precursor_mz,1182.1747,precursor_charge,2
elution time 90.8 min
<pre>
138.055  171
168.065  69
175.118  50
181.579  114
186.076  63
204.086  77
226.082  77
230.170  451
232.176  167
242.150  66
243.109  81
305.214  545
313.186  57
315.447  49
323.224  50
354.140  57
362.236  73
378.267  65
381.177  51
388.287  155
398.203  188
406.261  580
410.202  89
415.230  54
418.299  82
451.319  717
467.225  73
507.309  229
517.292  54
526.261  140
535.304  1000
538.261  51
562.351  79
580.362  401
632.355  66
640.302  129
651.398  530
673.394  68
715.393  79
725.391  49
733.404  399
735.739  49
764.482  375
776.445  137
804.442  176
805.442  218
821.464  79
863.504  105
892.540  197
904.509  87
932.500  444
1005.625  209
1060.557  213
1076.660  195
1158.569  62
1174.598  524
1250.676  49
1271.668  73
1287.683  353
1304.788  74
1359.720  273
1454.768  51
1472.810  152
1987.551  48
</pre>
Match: (tmtpro)-TEPTAQQNLALQLAEK(tmtpro) - confident
Mods: a TMTpro tag on the N-terminus and a TMTpro tag on K16; Formula: C91[13C]14H177N23[15N]4O33; Theoretical neutral mass: 2362.3353 Da; Mass error: -0.2 ppm; Backbone bonds with an ion: 15 of 15; Observed mass: 2362.335 Da
Peak annotations:
<pre>
138.055  171 "n/a"
168.065  69 "n/a"
175.118  50 "n/a"
181.579  114 "n/a"
186.076  63 "n/a"
204.086  77 "n/a"
226.082  77 "n/a"
230.170  451 "n/a"
232.176  167 "n/a"
242.150  66 "internal LQ"
243.109  81 "internal QN"
305.214  545 "tag ion"
313.186  57 "internal ALQ"
315.447  49 "n/a"
323.224  50 "n/a"
354.140  57 "n/a"
362.236  73 "n/a"
378.267  65 "a1"
381.177  51 "n/a"
388.287  155 "n/a"
398.203  188 "internal PTAQ"
406.261  580 "b1"
410.202  89 "n/a"
415.230  54 "n/a"
418.299  82 "n/a"
451.319  717 "y1"
467.225  73 "n/a"
507.309  229 "a2"
517.292  54 "b2-H2O"
526.261  140 "internal PTAQQ"
535.304  1000 "b2"
538.261  51 "n/a"
562.351  79 "y2-H2O"
580.362  401 "y2"
632.355  66 "b3"
640.302  129 "internal PTAQQN"
651.398  530 "y3"
673.394  68 "n/a"
715.393  79 "b4-H2O"
725.391  49 "n/a"
733.404  399 "b4"
735.739  49 "n/a"
764.482  375 "y4"
776.445  137 "a5"
804.442  176 "b5"
805.442  218 "n/a"
821.464  79 "n/a"
863.504  105 "n/a"
892.540  197 "y5"
904.509  87 "a6"
932.500  444 "b6"
1005.625  209 "y6"
1060.557  213 "b7"
1076.660  195 "y7"
1158.569  62 "n/a"
1174.598  524 "b8"
1250.676  49 "n/a"
1271.668  73 "n/a"
1287.683  353 "b9"
1304.788  74 "n/a"
1359.720  273 "n/a"
1454.768  51 "b11-NH3"
1472.810  152 "n/a"
1987.551  48 "n/a"
</pre>

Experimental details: The material is from Mus musculus. Experimental condition: material: chondrocytes; extract: total protein (unenriched); fraction: 02. Digest: trypsin. Instrument used: Orbitrap Fusion Lumos.